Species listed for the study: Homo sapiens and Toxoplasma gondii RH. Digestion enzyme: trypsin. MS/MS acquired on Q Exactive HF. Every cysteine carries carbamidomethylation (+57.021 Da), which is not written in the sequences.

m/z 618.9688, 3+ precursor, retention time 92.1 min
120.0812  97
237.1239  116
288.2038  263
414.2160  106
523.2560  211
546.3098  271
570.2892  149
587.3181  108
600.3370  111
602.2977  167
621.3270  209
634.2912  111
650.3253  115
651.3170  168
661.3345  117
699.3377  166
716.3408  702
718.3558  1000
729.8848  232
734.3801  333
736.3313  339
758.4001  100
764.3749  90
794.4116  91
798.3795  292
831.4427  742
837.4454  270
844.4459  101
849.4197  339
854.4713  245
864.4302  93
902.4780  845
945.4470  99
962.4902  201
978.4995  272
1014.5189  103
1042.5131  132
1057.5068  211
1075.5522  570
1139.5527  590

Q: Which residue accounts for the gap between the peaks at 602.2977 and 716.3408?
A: For a gap of 114.0431, the match is asparagine (N), with residue mass 114.0429.

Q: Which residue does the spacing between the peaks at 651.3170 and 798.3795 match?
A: The interval measures 147.0625 and matches phenylalanine (F), residue mass 147.0684.

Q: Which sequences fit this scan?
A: STYIHNPPFFQTM(ox)QK (0.99)

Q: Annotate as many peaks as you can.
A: imm F at 120.0812 | internal YIH at 414.2160 | y(4) at 523.2560 | y(9) 2+ at 570.2892 | y(5)-CH4SO at 587.3181 | b(5) at 602.2977 | y(5)-NH3 at 634.2912 | y(5) at 651.3170 | b(6) at 716.3408 | internal PPFFQT at 718.3558 | y(6) at 798.3795 | y(7) at 945.4470 | y(8) at 1042.5131 | b(9) at 1057.5068 | y(9) at 1139.5527

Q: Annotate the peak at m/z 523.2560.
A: It is y(4) at m/z 523.2560: the last 4 residues (TMQK), charge 1+.